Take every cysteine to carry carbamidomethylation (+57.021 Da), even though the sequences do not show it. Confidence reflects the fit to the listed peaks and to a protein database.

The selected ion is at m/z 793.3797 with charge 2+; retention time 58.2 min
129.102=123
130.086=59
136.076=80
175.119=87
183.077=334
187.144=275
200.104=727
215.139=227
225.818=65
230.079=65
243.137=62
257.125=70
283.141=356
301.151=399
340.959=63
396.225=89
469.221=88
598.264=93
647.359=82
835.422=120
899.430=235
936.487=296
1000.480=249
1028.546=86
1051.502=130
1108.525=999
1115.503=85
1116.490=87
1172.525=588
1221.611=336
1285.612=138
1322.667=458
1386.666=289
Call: AQTLGDTSTLEFM[Oxidation]R
Assignment confidence: almost certain
Modifications: oxidation on M13
Chemical formula: C66H108N18O25S
Calculated monoisotopic mass: 1584.7454 Da
Precursor error: -0.3 ppm
Neutral mass: 1584.745 Da
Assignments: 175.119 (y_1+); 183.077 (b_2-NH3+); 187.144 (internal TL-CO); 200.104 (b_2+); 215.139 (internal TL); 283.141 (b_3-H2O+); 301.151 (b_3+); 396.225 (b_4-H2O+); 469.221 (y_3+); 598.264 (y_4+); 899.430 (y_7+); 1000.480 (y_8+); 1051.502 (y_9-CH4SO+); 1108.525 (y_10-CH4SO+); 1115.503 (y_9+); 1172.525 (y_10+); 1221.611 (y_11-CH4SO+); 1285.612 (y_11+); 1322.667 (y_12-CH4SO+); 1386.666 (y_12+)

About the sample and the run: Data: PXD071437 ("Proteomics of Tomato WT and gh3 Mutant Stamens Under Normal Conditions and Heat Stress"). Species of origin: Solanum lycopersicum. Experimental condition: strain: Micro-Tom; material: stamens from 10 mm floral buds. The protease here was trypsin. The experiment used Q Exactive as its mass spectrometer.